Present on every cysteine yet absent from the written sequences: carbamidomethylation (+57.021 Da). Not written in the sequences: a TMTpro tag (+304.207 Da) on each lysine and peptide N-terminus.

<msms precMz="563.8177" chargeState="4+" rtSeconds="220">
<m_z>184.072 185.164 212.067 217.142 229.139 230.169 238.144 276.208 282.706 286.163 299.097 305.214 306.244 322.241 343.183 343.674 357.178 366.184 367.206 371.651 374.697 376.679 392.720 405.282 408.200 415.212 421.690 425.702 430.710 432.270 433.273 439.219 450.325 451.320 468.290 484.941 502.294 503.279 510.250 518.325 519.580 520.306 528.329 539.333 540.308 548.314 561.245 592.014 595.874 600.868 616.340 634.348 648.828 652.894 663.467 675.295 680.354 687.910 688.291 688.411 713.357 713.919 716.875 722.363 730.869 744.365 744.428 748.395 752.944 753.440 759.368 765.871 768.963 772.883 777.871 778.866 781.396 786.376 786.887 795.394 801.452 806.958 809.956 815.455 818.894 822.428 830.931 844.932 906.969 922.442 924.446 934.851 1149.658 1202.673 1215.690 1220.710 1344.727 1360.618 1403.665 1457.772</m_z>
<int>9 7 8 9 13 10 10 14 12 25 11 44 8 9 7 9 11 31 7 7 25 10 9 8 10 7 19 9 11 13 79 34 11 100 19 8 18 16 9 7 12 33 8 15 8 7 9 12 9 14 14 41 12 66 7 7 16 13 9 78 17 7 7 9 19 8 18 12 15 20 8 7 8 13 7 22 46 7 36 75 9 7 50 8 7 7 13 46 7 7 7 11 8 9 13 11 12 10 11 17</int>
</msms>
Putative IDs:
* QSNNEANLREEVLK | 0.99
Formula: C83[13C]14H164N24[15N]4O32
Source protein: Programmed cell death 6-interacting protein (PDCD6IP, Q8WUM4)
Measured neutral mass: 2251.242 Da
Stretches of unproven order: R9-E10
Labelled peaks: 282.706 is y2 2+, 305.214 is intact tag, 405.282 is a1, 433.273 is b1, 451.320 is y1, 502.294 is y10 3+, 503.279 is b2-NH3, 520.306 is b2, 539.333 is y6 2+, 540.308 is y11 3+, 595.874 is y7 2+, 616.340 is b3-H2O, 634.348 is b3, 652.894 is y8 2+, 663.467 is y3, 688.411 is y9 2+, 722.363 is b10-NH3 2+, 730.869 is b10 2+, 744.428 is y10-NH3 2+, 748.395 is b4, 752.944 is y10 2+, 753.440 is y10 2+ iso1, 786.887 is b11-NH3 2+, 795.394 is b11 2+, 801.452 is y11-NH3 2+, 809.956 is y11 2+, 844.932 is b12 2+

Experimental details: The sample comes from Homo sapiens. Sample details: run type: fraction series; material: spinal cord tissue; extract: high-pH reversed-phase peptide fraction; fraction: 60. The digestion used trypsin. Mass spectrometer Orbitrap Astral, fragmentation HCD.